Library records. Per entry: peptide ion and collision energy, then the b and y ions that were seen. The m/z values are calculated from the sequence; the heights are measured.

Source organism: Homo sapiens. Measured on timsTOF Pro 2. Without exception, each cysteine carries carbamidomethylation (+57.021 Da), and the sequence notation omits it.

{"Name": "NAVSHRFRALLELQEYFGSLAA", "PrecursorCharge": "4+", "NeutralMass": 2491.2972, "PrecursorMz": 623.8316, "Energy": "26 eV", "mz_values": [520.281, 1066.555, 754.428, 633.365, 1166.614, 1110.071, 964.510, 857.404, 882.979, 665.348, 818.458], "intensity_values": [999, 618, 606, 566, 554, 468, 433, 427, 381, 289, 208], "label": ["b9(2+)", "b18(2+)", "b13(2+)", "b11(2+)", "b20(2+)", "b19(2+)", "b16(2+)", "y8", "b15(2+)", "b6", "b14(2+)"]}

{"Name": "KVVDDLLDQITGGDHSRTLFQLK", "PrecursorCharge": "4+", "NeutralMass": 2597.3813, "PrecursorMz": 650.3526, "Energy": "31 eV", "mz_values": [730.386, 783.461, 670.377, 620.843, 679.862, 260.197, 513.777, 1026.547, 1136.582, 392.234, 908.471, 327.239, 898.488, 850.958, 786.928, 749.456, 557.293, 449.748, 905.557, 651.352, 565.327, 622.841, 1139.631, 535.324], "intensity_values": [999, 573, 547, 435, 410, 292, 281, 267, 265, 245, 221, 205, 201, 196, 194, 187, 160, 152, 138, 118, 116, 94, 82, 34], "label": ["y13(2+)", "b7", "b6", "b11(2+)", "y12(2+)", "y2", "b9(2+)", "b9", "y20(2+)", "b7(2+)", "y16(2+)", "b3", "b8", "y15(2+)", "y14(2+)", "y6", "b5", "b8(2+)", "y7", "y11(2+)", "y9(2+)", "y10(2+)", "b10", "y4"]}

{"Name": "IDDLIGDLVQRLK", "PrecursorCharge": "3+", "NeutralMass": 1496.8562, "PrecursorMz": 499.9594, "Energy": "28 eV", "mz_values": [928.557, 436.272, 577.866, 635.380, 521.324, 344.145, 756.509, 544.357, 643.425, 464.782, 1041.641, 457.229, 871.536, 742.362, 627.335, 692.893], "intensity_values": [999, 943, 908, 755, 685, 636, 636, 622, 587, 552, 545, 517, 356, 349, 286, 70], "label": ["y8", "y7(2+)", "y10(2+)", "y11(2+)", "y9(2+)", "b3", "y6", "y4", "y5", "y8(2+)", "y9", "b4", "y7", "b7", "b6", "y12(2+)"]}

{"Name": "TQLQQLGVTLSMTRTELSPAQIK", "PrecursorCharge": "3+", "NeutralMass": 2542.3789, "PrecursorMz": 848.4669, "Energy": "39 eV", "mz_values": [916.501, 1101.102, 838.456, 230.114, 643.377, 973.043, 712.399, 787.932, 599.315, 731.390, 756.461, 1157.644, 887.990, 868.489, 1142.602, 1037.072, 343.198, 969.536, 885.504, 556.345, 443.256, 769.420, 829.948, 1243.700, 471.256], "intensity_values": [999, 826, 681, 612, 608, 580, 548, 516, 512, 479, 443, 443, 423, 379, 367, 359, 346, 322, 310, 282, 226, 197, 181, 169, 105], "label": ["y17(2+)", "y20(2+)", "y15(2+)", "b2", "y6", "y18(2+)", "b6", "y14(2+)", "b5", "y13(2+)", "y7", "y21(2+)", "y16(2+)", "b8", "b21(2+)", "y19(2+)", "b3", "b9", "y8", "y5", "y8(2+)", "b7", "b15(2+)", "y11", "b4"]}

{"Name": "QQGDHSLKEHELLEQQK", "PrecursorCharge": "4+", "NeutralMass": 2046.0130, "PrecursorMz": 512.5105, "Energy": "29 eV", "mz_values": [645.357, 758.441, 741.402, 512.775, 512.246, 809.931, 532.273, 403.230, 697.886, 577.296, 275.171, 758.381, 887.483, 566.232], "intensity_values": [999, 800, 507, 434, 411, 408, 328, 315, 315, 305, 270, 244, 154, 74], "label": ["y5", "y6", "y12(2+)", "y8(2+)", "b9(2+)", "y13(2+)", "y4", "y3", "y11(2+)", "y9(2+)", "y2", "b13(2+)", "y7", "b5"]}

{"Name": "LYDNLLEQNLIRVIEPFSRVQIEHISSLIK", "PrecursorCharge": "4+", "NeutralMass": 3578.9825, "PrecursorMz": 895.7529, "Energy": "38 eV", "mz_values": [861.435, 392.182, 506.225, 877.502, 277.155, 547.345, 942.023, 1103.537, 792.941, 619.309, 1157.631, 743.407, 732.393, 926.531, 998.565], "intensity_values": [999, 920, 891, 833, 823, 823, 813, 783, 754, 685, 627, 548, 539, 431, 372], "label": ["b7", "b3", "b4", "y15(2+)", "b2", "y5", "y16(2+)", "b9", "b13(2+)", "b5", "b19(2+)", "b12(2+)", "b6", "y8", "y17(2+)"]}